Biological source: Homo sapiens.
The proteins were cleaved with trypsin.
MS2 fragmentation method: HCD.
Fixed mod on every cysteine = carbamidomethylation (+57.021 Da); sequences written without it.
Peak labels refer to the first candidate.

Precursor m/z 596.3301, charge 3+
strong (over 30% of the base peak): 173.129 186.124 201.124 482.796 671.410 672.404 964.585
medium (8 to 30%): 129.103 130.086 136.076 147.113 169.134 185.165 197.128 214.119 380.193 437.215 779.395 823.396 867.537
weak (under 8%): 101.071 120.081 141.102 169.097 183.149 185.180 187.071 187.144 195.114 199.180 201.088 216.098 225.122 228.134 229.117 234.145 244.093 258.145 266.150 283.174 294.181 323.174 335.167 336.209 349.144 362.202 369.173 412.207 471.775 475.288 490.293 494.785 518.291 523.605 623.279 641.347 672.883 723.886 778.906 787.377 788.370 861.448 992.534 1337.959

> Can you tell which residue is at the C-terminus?
Lysine, symbol K.

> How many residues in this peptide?
The peptide is 18 residues long.

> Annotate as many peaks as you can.
147.113 = y1 +K | 234.145 = y2 +S | 362.202 = y3 +Q | 475.288 = y4 +L | 671.410 = y6 +PV | 336.209 = y6^2 | 867.537 = y8 +PV | 964.585 = y9 +P | 482.796 = y9^2 | 201.124 = b2 +SL | 258.145 = b3 +G | 823.396 = b9 | 129.103 = y1-18 | 130.086 = y1-17 | 173.129 = a2 | 141.102 = internal PA-28 | 169.097 = internal PA | 169.134 = internal PV-28 | 187.071 = internal GE | 195.114 = internal PP | 197.128 = internal PV | 216.098 = internal QS | 244.093 = internal GEG | 266.150 = internal PPA | 294.181 = internal PPV | 323.174 = internal GPPA | 380.193 = internal PPAN | 101.071 = Q immonium

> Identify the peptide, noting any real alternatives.
SLGEGPPANPPVPVLQSK
Probability: 99%

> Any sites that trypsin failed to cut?
Zero.

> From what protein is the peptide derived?
SH3 domain-containing protein 19 (SH3D19, Q5HYK7), residues 181 to 198.

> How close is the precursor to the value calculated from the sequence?
Computed m/z 596.3281, giving +3.3 ppm error.

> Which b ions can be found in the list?
b2, b3 and b9.